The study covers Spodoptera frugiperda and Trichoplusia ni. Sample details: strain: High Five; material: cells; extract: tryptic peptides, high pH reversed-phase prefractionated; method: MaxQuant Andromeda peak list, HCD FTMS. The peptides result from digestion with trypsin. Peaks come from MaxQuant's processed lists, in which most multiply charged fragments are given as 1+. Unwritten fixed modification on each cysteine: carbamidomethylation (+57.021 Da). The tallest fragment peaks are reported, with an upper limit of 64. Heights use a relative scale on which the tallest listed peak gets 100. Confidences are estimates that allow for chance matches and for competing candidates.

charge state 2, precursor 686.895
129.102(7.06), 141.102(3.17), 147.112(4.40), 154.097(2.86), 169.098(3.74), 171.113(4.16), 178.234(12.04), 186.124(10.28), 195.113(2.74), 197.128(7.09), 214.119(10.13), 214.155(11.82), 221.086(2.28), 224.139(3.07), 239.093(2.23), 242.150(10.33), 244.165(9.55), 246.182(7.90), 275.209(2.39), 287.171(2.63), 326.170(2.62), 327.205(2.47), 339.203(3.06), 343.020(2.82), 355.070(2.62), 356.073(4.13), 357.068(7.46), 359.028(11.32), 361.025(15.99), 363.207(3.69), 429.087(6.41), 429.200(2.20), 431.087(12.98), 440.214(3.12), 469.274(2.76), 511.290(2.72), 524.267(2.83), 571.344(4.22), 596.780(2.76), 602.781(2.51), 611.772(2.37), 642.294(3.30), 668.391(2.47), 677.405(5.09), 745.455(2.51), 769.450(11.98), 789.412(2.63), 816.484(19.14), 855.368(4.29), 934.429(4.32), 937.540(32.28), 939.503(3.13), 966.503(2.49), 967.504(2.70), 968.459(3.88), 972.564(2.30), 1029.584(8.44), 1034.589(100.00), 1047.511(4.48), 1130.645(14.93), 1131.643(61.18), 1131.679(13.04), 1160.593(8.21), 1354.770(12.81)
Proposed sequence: LGAPPPAPTPVEVK
Confidence: near certain, 99%
Elemental formula: C64H105N15O18; Explained intensity: 52%; Cleavages seen: 8 of 13; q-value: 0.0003; Organism: Trichoplusia ni; Order taken from the database: L1-G2, P6-A7, P8-T9, P10-E12
Fragment ions:
129.102(7.06) [y(1)-18], 141.102(3.17) [int(AP-28)], 147.112(4.40) [y(1)], 154.097(2.86) [unassigned], 169.098(3.74) [int(AP)], 171.113(4.16) [b(2)], 178.234(12.04) [unassigned], 186.124(10.28) [unassigned], 195.113(2.74) [int(PP)], 197.128(7.09) [int(PV)], 214.119(10.13) [unassigned], 214.155(11.82) [a(3)], 221.086(2.28) [unassigned], 224.139(3.07) [b(3)-18], 239.093(2.23) [unassigned], 242.150(10.33) [b(3)], 244.165(9.55) [unassigned], 246.182(7.90) [y(2)], 275.209(2.39) [unassigned], 287.171(2.63) [unassigned], 326.170(2.62) [int(PVE)], 327.205(2.47) [unassigned], 339.203(3.06) [b(4)], 343.020(2.82) [unassigned], 355.070(2.62) [unassigned], 356.073(4.13) [unassigned], 357.068(7.46) [unassigned], 359.028(11.32) [unassigned], 361.025(15.99) [unassigned], 363.207(3.69) [unassigned], 429.087(6.41) [unassigned], 429.200(2.20) [unassigned], 431.087(12.98) [unassigned], 440.214(3.12) [unassigned], 469.274(2.76) [y(9)^2+], 511.290(2.72) [unassigned], 524.267(2.83) [unassigned], 571.344(4.22) [y(5)], 596.780(2.76) [unassigned], 602.781(2.51) [unassigned], 611.772(2.37) [unassigned], 642.294(3.30) [unassigned], 668.391(2.47) [unassigned], 677.405(5.09) [unassigned], 745.455(2.51) [unassigned], 769.450(11.98) [y(7)], 789.412(2.63) [unassigned], 816.484(19.14) [unassigned], 855.368(4.29) [unassigned], 934.429(4.32) [unassigned], 937.540(32.28) [y(9)], 939.503(3.13) [unassigned], 966.503(2.49) [unassigned], 967.504(2.70) [unassigned], 968.459(3.88) [unassigned], 972.564(2.30) [unassigned], 1029.584(8.44) [unassigned], 1034.589(100.00) [y(10)], 1047.511(4.48) [unassigned], 1130.645(14.93) [unassigned], 1131.643(61.18) [y(11)], 1131.679(13.04) [unassigned], 1160.593(8.21) [unassigned], 1354.770(12.81) [unassigned]